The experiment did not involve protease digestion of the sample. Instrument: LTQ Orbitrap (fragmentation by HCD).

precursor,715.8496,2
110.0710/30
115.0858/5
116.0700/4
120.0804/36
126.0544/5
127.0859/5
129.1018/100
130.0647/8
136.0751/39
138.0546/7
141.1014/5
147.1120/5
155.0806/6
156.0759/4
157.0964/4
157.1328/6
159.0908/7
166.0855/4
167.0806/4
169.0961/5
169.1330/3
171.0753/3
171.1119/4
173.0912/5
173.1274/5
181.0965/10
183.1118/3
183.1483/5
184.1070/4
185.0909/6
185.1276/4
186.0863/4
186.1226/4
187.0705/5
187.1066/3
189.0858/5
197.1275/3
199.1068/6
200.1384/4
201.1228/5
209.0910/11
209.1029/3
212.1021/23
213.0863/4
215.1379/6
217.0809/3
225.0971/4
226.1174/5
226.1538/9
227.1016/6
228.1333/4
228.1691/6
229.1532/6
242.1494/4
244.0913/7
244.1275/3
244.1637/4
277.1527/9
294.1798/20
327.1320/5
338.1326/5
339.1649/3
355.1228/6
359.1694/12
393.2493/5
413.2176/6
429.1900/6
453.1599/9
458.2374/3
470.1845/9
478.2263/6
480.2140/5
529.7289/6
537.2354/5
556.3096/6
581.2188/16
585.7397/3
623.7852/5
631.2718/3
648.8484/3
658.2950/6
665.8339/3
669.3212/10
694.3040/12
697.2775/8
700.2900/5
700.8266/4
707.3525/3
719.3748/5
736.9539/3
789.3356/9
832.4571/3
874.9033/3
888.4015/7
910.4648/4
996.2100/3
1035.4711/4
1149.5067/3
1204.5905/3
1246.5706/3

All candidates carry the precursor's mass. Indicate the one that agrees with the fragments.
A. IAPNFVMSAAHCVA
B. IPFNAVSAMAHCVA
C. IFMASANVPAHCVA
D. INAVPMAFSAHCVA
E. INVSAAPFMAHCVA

It's A: IAPNFVMSAAHCVA. Totals of matched b and y ions: 9 for A, 4 for B, 1 for C, 2 for D and 4 for E.

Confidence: confident
Matched peaks: y(4) (429.19), y(7) (658.30), y(8) (789.34), y(9) (888.40), y(10) (1035.47), y(11) (1149.51), y(12) (1246.57), y(12)^2 (623.79), b(2) (185.13), y(2)-H2O (171.11), a(2) (157.13), immonium H (110.07), immonium F (120.08)
Apparently also in the isolation window: EPEDQLYYVKF/2 at m/z 715.85, with y(1) (166.09), b(2) (227.10), y(2) (294.18), y(3) (393.25), y(4) (556.31), y(5) (719.37), y(6) (832.46), y(9) (1204.59)